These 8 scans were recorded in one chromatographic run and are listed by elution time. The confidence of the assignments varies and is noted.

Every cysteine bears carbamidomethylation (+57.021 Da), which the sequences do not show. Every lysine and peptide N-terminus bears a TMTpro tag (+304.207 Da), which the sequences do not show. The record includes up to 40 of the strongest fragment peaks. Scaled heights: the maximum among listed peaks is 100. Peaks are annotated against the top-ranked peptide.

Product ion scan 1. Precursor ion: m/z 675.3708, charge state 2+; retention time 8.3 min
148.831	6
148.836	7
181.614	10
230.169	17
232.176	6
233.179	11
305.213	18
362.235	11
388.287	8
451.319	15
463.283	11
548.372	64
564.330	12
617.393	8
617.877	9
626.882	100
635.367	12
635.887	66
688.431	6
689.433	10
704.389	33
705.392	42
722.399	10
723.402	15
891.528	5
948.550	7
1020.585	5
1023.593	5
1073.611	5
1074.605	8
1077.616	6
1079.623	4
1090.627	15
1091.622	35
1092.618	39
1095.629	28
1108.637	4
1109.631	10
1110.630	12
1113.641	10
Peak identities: cleaved tag = 305.21 | b1 = 362.24 | y1 = 451.32 | b2 = 463.28 | y2 = 548.37 | b3 = 564.33 | y3-H3PO4 = 617.39 | b4 = 635.37 | y4-H3PO4 = 688.43 | b5-H3PO4 = 704.39
Best match: GTTAS[Phospho]PK
Confidence in the match: firm, 99%
Error: +1.6 ppm; From protein: MAP7 domain-containing protein 1 (MAP7D1, Q3KQU3); Location: 499-505

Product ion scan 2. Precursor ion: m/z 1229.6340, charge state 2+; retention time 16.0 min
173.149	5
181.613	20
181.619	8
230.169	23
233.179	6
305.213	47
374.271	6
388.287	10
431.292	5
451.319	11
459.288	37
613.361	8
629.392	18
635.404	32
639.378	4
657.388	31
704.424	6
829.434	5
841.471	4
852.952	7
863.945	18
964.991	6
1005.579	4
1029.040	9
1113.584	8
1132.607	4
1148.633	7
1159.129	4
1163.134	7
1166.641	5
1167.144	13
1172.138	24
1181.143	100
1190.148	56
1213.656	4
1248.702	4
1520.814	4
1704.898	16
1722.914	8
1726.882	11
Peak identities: cleaved tag = 305.21 | a1 = 374.27 | a2 = 431.29 | y1 = 451.32 | b2 = 459.29 | a4 = 629.39 | y3 = 635.40 | b4-H2O = 639.38 | b4 = 657.39 | y4-H3PO4 = 704.42 | b6 = 841.47 | b9 = 1113.58 | y9-H3PO4 = 1148.63
Best match: PGPTPSGTNVGSSGRS[Phospho]PSK
Confidence in the match: fair, 75%
Next best: PGPTPSGTNVGSS[Phospho]GRSPSK [speculative, 5%]
Positional isomers that this scan does not fully resolve.
From protein: Protein transport protein Sec61 subunit beta (SEC61B, P60468); Location: 2-20

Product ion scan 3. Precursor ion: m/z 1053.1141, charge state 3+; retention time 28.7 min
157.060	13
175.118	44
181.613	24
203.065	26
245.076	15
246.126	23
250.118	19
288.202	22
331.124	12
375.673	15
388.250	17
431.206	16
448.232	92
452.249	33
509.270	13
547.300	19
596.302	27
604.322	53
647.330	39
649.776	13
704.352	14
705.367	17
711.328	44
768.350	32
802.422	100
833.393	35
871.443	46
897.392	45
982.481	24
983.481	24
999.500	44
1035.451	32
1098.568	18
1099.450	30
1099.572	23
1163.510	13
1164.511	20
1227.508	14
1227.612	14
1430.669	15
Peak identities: y1 = 175.12 | SD internal = 203.07 | DE internal = 245.08 | y2 = 288.20 | SDQ internal = 331.12 | y3-NH3 = 431.21 | y3 = 448.23 | b1 = 452.25 | b2 = 509.27 | y4 = 547.30 | b3 = 596.30 | y5 = 604.32 | b4-CH4SO = 647.33 | b5-CH4SO = 704.35 | y6 = 705.37 | b4 = 711.33 | b5 = 768.35 | y7 = 802.42 | b6-CH4SO = 833.39 | y8-H3PO4 = 871.44 | b6 = 897.39 | y9-H3PO4 = 999.50 | b8-CH4SO = 1035.45 | y10-H3PO4 = 1098.57 | b8 = 1099.45 | y10-H3PO4+i = 1099.57 | b9-CH4SO = 1163.51 | b9 = 1227.51 | y11-H3PO4 = 1227.61
Best match: M[Oxidation]GSDGESDQASGTSSDEVQS[Phospho]PTGVCLR
Confidence in the match: firm, 99%
Error: +0.6 ppm; From protein: Cyclin-dependent kinase 17 (CDK17, Q00537); Location: 103-129

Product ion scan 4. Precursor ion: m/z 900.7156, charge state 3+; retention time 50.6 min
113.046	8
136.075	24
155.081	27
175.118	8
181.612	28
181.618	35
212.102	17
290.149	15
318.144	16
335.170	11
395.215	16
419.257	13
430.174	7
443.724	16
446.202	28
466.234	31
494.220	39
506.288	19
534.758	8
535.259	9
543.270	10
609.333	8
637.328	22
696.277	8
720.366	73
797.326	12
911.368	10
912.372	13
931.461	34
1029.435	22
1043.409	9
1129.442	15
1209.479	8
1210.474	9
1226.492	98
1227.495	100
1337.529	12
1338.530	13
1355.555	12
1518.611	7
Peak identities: imm(Y) = 136.08 | PG internal = 155.08 | y1 = 175.12 | PN internal = 212.10 | PGY internal = 318.14 | b1 = 419.26 | PSMN internal = 430.17 | PGYQ internal = 446.20 | y4 = 494.22 | b2 = 506.29 | a3 = 609.33 | b3 = 637.33 | y6 = 696.28 | b4-H3PO4 = 720.37 | y7 = 797.33 | y8 = 911.37 | b6-H3PO4 = 931.46 | b6 = 1029.44 | y10 = 1129.44 | y11 = 1226.49 | y11+i = 1227.50 | y12-NH3 = 1337.53 | y12-NH3+i = 1338.53
Best match: NSMT[Phospho]PNPGYQPSMNTSDMMGR
Confidence in the match: firm, 99%
Error: +2.8 ppm; From protein: AT-rich interactive domain-containing protein 1A (ARID1A, O14497); Location: 1203-1223

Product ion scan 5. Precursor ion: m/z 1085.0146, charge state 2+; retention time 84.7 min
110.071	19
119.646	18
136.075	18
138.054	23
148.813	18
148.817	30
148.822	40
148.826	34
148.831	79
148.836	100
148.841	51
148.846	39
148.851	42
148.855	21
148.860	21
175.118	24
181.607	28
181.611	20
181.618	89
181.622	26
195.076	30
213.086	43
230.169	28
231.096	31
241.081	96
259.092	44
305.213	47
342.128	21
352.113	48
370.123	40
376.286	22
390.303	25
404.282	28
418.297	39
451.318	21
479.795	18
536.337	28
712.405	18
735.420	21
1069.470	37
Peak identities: y1 = 175.12 | cleaved tag = 305.21 | a1 = 390.30 | b1 = 418.30 | y10 = 1069.47
Best match: LLS[Phospho]VTSDEGSMNAFTGR
Confidence in the match: speculative, 35%
Next best: LLSVT[Phospho]SDEGSMNAFTGR [speculative, 15%]; LLSVTS[Phospho]DEGSMNAFTGR [speculative, 10%]
Positional isomers that this scan does not fully resolve.

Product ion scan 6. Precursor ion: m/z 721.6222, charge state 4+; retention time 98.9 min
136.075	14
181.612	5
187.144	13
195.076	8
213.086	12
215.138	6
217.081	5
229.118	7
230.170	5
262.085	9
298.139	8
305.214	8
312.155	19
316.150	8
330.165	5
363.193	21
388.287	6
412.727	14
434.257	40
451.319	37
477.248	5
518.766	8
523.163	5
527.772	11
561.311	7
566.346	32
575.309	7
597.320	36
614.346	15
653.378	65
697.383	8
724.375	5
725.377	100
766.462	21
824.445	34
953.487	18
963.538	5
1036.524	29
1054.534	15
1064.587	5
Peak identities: imm(Y) = 136.08 | TI-CO internal = 187.14 | TI internal = 215.14 | DT internal = 217.08 | VE internal = 229.12 | CT internal = 262.09 | VDT-H2O internal = 298.14 | cleaved tag = 305.21 | VET-H2O internal = 312.16 | VDT internal = 316.15 | VET internal = 330.17 | b1 = 434.26 | y1 = 451.32 | CTNM[Oxidation] internal = 523.16 | y2 = 566.35 | b2 = 597.32 | y3 = 653.38 | a3 = 697.38 | b3 = 725.38 | y4 = 766.46 | b4 = 824.45 | b5 = 953.49 | y6-CH4SO = 963.54 | b6-H2O = 1036.52 | b6 = 1054.53 | y7-CH4SO = 1064.59
Best match: EYQVETIVDTLCTNM[Oxidation]LSDK
Confidence in the match: firm, 99%
Error: +2.0 ppm; From protein: Cullin-associated NEDD8-dissociated protein 1 (CAND1, Q86VP6); Location: 81-99

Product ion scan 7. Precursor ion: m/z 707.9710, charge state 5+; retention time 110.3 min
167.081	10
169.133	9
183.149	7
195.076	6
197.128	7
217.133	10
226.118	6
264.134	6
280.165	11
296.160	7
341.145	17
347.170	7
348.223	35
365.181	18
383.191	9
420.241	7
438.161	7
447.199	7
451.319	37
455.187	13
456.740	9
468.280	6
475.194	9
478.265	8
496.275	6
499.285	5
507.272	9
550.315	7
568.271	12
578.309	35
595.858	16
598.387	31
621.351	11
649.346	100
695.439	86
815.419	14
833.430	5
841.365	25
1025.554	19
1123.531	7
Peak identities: PV-CO internal = 169.13 | PV internal = 197.13 | PGA internal = 226.12 | PPT internal = 296.16 | PGAD internal = 341.15 | y3²⁺ = 348.22 | ADPV internal = 383.19 | b1 = 420.24 | y1 = 451.32 | PGADN internal = 455.19 | PS[Phospho]PI internal = 475.19 | PPTSI internal = 496.28 | b2 = 507.27 | a3 = 550.32 | PGADNL internal = 568.27 | b3 = 578.31 | y8²⁺ = 595.86 | y2 = 598.39 | a4 = 621.35 | b4 = 649.35 | y3 = 695.44 | b6-H3PO4 = 815.42 | b8-H3PO4 = 1025.55 | b8 = 1123.53
Best match: DSAAPS[Phospho]PIPGADNLSADPVVSPPTSIPFK
Confidence in the match: good, 90%
Error: +1.2 ppm; From protein: FK506-binding protein 15 (FKBP15, Q5T1M5); Location: 306-334

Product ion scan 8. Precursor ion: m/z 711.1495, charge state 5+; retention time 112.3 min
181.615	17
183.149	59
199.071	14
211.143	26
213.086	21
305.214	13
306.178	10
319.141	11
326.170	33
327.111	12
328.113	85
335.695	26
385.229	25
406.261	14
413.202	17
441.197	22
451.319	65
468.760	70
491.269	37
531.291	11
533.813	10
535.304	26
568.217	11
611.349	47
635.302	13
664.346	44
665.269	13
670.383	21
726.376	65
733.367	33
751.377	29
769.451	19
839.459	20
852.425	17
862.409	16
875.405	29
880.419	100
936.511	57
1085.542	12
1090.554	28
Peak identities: PL-CO internal = 183.15 | PL internal = 211.14 | PD internal = 213.09 | cleaved tag = 305.21 | y2²⁺ = 306.18 | LPD internal = 326.17 | PDD internal = 328.11 | b1 = 406.26 | LPDD internal = 441.20 | y1 = 451.32 | y5²⁺ = 468.76 | b2 = 535.30 | y2 = 611.35 | PPLPDD internal = 635.30 | b3 = 664.35 | y3 = 726.38 | b4-H2O = 733.37 | b4 = 751.38 | y4 = 839.46 | a5 = 852.43 | b5-H2O = 862.41 | b5 = 880.42 | y5 = 936.51 | b7 = 1090.55
Best match: TEESEPLPSCPGS[Phospho]PPLPDDLLPLDCK
Confidence in the match: fair, 65%
Next best: TEESEPLPS[Phospho]CPGSPPLPDDLLPLDCK [speculative, 25%]
Positional isomers that this scan does not fully resolve.
From protein: STAGA complex 65 subunit gamma (SUPT7L, O94864); Location: 96-121

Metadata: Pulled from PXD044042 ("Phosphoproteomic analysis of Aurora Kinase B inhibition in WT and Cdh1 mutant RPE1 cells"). Organism: Homo sapiens. Experimental condition: strain: RPE1; material: cells; tmt mix: wild type and Cdh1 mutant, barasertib and untreated. The proteins underwent trypsin digestion. Which instrument and fragmentation? Orbitrap Eclipse and HCD.